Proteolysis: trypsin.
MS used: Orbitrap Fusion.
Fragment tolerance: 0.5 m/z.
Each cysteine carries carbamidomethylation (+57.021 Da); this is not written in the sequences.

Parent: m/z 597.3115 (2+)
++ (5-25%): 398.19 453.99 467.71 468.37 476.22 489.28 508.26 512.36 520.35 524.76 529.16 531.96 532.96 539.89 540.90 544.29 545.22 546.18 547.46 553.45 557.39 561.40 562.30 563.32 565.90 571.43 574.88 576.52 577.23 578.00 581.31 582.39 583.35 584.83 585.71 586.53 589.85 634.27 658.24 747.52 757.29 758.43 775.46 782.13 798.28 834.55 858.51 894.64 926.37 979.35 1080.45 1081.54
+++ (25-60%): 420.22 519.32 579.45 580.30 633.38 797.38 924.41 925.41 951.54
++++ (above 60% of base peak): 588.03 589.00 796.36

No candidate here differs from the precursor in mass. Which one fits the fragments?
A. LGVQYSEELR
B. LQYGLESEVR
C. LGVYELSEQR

A

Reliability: confident, 99%
Ion assignments:
633.38  y5
796.36  y6
924.41  y7
512.36  y8(2+)
1080.45  y9
540.90  y9(2+)
398.19  b4
561.40  b5
529.16  y4-17
544.29  b5-17
588.03  parent-18(2+)
562.30  b5 isotope
634.27  y5 isotope
797.38  y6 isotope
1081.54  y9 isotope